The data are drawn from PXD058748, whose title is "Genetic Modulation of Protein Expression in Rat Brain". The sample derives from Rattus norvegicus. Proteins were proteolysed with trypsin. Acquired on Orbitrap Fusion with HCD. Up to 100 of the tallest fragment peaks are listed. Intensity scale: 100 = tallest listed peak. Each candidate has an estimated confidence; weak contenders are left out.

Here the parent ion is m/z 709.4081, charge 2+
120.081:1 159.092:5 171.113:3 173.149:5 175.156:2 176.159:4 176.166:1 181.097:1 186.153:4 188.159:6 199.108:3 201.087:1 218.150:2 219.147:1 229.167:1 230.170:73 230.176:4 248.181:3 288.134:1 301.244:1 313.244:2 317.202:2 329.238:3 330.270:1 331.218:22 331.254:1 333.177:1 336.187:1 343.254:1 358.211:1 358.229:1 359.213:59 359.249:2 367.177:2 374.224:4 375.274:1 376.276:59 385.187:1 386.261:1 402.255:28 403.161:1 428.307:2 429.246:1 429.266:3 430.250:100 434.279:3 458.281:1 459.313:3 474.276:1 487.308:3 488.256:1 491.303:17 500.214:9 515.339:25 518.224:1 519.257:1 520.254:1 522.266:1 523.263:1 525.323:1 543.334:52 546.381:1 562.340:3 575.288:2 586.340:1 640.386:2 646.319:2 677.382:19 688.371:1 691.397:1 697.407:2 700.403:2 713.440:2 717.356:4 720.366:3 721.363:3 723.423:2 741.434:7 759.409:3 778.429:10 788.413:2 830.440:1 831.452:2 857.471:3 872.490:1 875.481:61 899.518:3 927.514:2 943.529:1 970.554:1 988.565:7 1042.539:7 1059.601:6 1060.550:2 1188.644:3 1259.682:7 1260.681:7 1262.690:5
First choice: [+229.1629]-EALPTWDK[+229.1629]
Confidence in the match: 0.99
Calculated mass: 1416.8019 Da
Intensity explained: 81%
Bonds covered: 7 of 7
Source protein: COP9 signalosome complex subunit 4 (Cops4, Q68FS2)
Peak labels: {"W immonium": 159.09, "PT-CO internal": 171.11, "PT-H2O internal": 181.10, "PT internal": 199.11, "tag ion": 230.17, "TW internal": 288.13, "a1": 331.22, "b1": 359.21, "y1-NH3": 359.25, "PTW-H2O internal": 367.18, "y1": 376.28, "PTW internal": 385.19, "a2": 402.26, "TWD internal": 403.16, "b2": 430.25, "y2-NH3": 474.28, "y2": 491.30, "PTWD internal": 500.21, "a3": 515.34, "b3-H2O": 525.32, "b3": 543.33, "b4": 640.39, "y3": 677.38, "parent-H2O++": 700.40, "a5": 713.44, "b5-H2O": 723.42, "b5": 741.43, "y4": 778.43, "y5-H2O": 857.47, "y5": 875.48, "a6": 899.52, "b6": 927.51, "y6-H2O": 970.55, "y6": 988.57, "b7": 1042.54, "y7": 1059.60}